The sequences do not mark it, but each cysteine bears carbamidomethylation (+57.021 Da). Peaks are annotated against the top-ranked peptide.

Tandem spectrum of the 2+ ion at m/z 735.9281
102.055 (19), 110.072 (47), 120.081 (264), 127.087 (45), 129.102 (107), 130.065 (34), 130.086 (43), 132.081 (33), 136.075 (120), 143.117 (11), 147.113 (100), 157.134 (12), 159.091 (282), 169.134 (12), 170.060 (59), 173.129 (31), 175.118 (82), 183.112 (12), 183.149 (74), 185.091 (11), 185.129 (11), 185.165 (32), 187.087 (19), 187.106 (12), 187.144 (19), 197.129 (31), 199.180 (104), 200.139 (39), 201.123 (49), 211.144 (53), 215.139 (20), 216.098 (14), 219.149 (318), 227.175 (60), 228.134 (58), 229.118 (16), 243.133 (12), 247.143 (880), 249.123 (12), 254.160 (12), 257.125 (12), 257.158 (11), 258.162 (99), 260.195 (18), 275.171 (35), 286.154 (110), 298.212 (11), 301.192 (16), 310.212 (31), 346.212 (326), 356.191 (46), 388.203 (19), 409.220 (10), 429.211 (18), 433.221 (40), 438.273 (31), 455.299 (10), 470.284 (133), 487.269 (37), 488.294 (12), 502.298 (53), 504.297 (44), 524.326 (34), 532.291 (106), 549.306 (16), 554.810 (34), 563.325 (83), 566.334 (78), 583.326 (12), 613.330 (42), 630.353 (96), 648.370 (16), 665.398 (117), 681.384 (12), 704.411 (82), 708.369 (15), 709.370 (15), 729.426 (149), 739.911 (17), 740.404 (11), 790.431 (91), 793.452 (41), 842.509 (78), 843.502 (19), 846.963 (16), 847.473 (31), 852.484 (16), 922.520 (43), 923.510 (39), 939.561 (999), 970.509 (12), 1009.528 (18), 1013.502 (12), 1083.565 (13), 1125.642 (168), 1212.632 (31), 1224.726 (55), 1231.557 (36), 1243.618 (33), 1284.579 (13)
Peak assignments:
147.113: y1
275.171: y2
502.298: y4
630.353: y5
729.426: y6
842.509: y7
939.561: y8
470.284: y8^2+
1125.642: y9
563.325: y9^2+
247.143: b2
346.212: b3
532.291: b4
129.102: y1-H2O
130.086: y1-NH3
257.158: y2-H2O
613.330: y5-NH3
554.810: y9-NH3^2+
219.149: a2
504.297: a4
183.149: int. PI-CO
200.139: int. VQ-CO
211.144: int. PI
228.134: int. VQ
257.125: int. QQ
258.162: int. VW-CO
286.154: int. VW
310.212: int. PIV
356.191: int. VQQ
433.221: int. FVW
438.273: int. PIVQ
665.398: int. PIVQQV
120.081: imm. F
159.091: imm. W
Call: VFVWPIVQQVQK, probability 0.99
Modifications: none
Monoisotopic mass: 1469.8395 Da
Precursor error: +1.5 ppm
Share of listed intensity explained: 72%

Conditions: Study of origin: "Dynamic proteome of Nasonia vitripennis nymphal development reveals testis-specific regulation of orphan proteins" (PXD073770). The material is from Nasonia vitripennis. Proteins were digested with trypsin. Measured on Q Exactive HF.